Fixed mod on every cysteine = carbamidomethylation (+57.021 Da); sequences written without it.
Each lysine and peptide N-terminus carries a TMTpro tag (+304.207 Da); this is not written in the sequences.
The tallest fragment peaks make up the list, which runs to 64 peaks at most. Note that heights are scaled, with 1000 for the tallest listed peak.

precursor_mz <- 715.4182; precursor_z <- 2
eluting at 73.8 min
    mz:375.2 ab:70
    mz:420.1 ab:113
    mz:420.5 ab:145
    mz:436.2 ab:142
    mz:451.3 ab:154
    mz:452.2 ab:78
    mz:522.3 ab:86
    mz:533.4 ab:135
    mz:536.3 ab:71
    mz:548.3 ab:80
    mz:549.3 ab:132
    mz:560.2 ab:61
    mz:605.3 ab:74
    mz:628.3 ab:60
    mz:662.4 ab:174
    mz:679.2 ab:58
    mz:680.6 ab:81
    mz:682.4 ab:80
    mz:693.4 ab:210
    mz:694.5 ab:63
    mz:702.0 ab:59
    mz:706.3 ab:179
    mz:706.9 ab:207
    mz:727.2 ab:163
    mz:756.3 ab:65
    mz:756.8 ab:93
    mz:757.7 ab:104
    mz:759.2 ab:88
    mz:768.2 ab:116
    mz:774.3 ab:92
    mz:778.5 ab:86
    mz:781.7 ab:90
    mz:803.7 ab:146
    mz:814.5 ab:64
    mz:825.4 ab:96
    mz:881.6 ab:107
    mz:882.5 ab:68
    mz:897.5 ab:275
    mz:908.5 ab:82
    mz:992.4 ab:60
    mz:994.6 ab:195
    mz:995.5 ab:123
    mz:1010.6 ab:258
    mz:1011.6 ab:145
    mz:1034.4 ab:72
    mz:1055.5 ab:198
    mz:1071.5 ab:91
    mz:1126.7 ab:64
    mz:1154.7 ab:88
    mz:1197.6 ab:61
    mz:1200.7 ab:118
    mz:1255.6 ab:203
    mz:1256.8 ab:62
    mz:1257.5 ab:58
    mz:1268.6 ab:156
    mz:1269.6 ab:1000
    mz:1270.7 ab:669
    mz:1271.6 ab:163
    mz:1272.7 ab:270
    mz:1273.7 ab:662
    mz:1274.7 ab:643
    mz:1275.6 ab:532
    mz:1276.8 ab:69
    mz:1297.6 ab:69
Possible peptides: {"DLPALQEALR": "high"}
PTMs: only the fixed ones; Calculated mass: 1428.8261 Da; Precursor mass error: -3.0 ppm; Share of listed intensity explained: 15%; Protein match: V-type proton ATPase 116 kDa subunit a 3 (TCIRG1, Q13488); Position in protein: 328-337; Taxon: Homo sapiens; Neutral mass: 1428.822 Da
Peak labels: {"420.1": "b1", "533.4": "b2", "706.3": "parent-H2O 2+", "814.5": "b5", "897.5": "y8", "1010.6": "y9", "1011.6": "y9 M+1", "1071.5": "b7", "1255.6": "b9", "1256.8": "b9 M+1"}

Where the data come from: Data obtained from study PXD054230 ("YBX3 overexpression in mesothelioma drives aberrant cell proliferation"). The biological source of the sample is Homo sapiens. Sample details: material: cultured cells; mixed conditions: mesothelioma patient-derived cell lines 7T, 8T, 13T and healthy primary control cells. The digesting enzyme was trypsin. The fragmentation method was CID, and the measurements were made on Orbitrap Fusion Lumos. Fragments were measured at unit resolution, so match them within 0.5 m/z.